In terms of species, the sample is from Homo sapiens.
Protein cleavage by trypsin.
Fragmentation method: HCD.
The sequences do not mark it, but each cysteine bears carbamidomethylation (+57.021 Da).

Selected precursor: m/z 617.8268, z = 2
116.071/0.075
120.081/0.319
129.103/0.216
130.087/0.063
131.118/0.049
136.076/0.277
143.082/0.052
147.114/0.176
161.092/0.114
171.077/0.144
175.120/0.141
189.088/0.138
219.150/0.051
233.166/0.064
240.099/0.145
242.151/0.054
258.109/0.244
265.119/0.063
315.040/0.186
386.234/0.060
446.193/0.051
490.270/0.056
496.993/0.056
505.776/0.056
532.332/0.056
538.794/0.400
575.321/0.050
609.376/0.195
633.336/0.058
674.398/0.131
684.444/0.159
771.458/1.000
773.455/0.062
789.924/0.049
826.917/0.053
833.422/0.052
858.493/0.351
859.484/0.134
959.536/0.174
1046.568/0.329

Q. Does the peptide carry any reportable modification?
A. No, none to report.

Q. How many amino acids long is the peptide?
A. 12 residues long.

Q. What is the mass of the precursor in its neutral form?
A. 1233.639 Da, which is the difference m/z − 1.00728 multiplied by 2.

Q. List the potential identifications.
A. STSTSPAAMLLR [almost certain, 99%]

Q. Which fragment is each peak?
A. 143.082 int AA | 161.092 a2 | 171.077 b2-H2O | 175.120 y1 | 189.088 b2 | 258.109 b3-H2O | 386.234 y7^2+ | 446.193 b5-H2O | 532.332 y4 | 674.398 y6 | 771.458 y7 | 858.493 y8 | 959.536 y9 | 1046.568 y10